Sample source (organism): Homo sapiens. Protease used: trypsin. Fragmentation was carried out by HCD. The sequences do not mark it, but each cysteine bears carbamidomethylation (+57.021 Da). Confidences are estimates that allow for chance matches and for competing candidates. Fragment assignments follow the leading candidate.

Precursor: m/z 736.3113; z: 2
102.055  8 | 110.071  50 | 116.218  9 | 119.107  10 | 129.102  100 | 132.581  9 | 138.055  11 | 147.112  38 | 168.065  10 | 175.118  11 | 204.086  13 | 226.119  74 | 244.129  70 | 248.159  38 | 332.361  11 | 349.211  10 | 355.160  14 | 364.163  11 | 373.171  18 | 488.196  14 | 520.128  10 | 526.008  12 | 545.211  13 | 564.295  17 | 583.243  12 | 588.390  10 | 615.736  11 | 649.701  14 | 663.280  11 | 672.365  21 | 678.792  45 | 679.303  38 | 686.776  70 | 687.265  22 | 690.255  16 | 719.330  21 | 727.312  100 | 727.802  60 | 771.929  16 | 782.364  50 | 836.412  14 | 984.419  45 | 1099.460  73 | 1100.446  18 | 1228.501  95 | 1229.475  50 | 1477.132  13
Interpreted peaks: 147.11 is y1 +K, 248.16 is y2 +T, 349.21 is y3 +T, 564.30 is y5 +TN, 782.36 is y7 +SM, 984.42 is y9 +SD, 1099.46 is y10 +D, 1228.50 is y11 +E, 678.79 is y12(2+) +K, 244.13 is b2 +DK, 373.17 is b3 +E, 488.20 is b4 +D, 690.26 is b6 +SD, 129.10 is y1-18, 226.12 is b2-18, 355.16 is b3-18, 727.31 is precursor-18(2+), 727.80 is precursor-17(2+), 102.06 is imm E
Leading candidate: DKEDSDSMTNTTK - secure
Modified residues: none
Precursor error: -4.3 ppm
Bonds covered: 9 of 12
From protein: Protein AHNAK2 (AHNAK2, Q8IVF2)
Residues: 635-647
Observed mass: 1470.608 Da
Order not shown by the fragments: S5-D6, S7-M8, T9-N10